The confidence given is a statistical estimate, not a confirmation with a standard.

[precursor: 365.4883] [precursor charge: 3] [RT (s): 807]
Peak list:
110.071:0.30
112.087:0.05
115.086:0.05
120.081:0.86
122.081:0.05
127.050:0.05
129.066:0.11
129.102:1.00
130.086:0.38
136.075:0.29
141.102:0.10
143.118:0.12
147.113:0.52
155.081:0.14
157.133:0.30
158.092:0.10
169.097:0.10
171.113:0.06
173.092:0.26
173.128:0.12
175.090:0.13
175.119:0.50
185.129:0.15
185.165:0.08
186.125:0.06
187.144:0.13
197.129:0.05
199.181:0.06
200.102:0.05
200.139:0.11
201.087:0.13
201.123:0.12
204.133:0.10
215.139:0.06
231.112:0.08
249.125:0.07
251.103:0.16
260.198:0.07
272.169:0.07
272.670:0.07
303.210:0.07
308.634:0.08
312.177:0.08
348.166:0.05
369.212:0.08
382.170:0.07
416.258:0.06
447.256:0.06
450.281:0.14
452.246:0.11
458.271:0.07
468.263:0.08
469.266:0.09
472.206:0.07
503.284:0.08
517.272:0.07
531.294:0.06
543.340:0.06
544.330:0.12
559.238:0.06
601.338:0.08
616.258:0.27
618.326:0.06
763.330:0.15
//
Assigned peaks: 110.07 [imm H] | 112.09 [imm R-NH3] | 120.08 [imm F] | 158.09 [y1-NH3] | 175.09 [a2] | 175.12 [y1] | 308.63 [y5(2+)] | 312.18 [y2] | 382.17 [y6(2+)] | 472.21 [y3] | 559.24 [y4] | 616.26 [y5] | 763.33 [y6]
Hits:
1. MAEFGSC(cam)HR - 0.99
PTMs: carbamidomethylation on C7 | Monoisotopic mass: 1093.4433 Da | Intensity explained: 29% | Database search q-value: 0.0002

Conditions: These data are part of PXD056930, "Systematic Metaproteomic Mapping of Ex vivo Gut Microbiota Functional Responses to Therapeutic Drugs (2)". Experimental condition: organism: human gut metagenome; material: feces (ex vivo cultured gut microbiota). Peptides were generated by digestion with trypsin. Peptides were fragmented with HCD and the spectra were recorded on Orbitrap Exploris 480.